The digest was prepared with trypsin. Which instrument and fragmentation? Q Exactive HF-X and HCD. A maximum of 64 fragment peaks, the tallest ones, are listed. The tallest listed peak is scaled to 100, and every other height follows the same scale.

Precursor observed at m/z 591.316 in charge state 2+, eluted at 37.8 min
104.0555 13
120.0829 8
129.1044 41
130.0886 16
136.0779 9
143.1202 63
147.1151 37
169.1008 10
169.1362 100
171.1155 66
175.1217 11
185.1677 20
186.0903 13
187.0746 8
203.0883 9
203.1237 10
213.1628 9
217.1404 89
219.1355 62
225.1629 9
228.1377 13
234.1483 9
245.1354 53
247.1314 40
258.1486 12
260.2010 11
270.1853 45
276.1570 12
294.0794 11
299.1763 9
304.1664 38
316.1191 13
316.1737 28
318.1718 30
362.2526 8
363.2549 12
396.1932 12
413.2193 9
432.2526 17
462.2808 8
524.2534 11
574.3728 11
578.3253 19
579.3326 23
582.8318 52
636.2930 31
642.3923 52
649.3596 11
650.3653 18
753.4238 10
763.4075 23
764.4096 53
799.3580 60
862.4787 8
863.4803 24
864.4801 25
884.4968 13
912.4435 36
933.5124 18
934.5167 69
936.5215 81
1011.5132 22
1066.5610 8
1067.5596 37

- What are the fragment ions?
  * 147.12 = y1
* 636.29 = y6
* 799.36 = y7
* 912.44 = y8
* 1011.51 = y9
* 171.12 = b2
* 270.19 = b3
* 129.10 = y1-H2O
* 130.09 = y1-NH3
* 318.17 = y3-NH3
* 143.12 = a2
* 136.08 = immonium Y

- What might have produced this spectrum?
  1) AVVLYGDESTK: 0.99
Probably co-isolated: QGLNQPLGVEK (2+), giving b2 186.09, y2 276.16, b3 299.18, b4 413.22, y4 432.25, y6 642.39, y8 884.50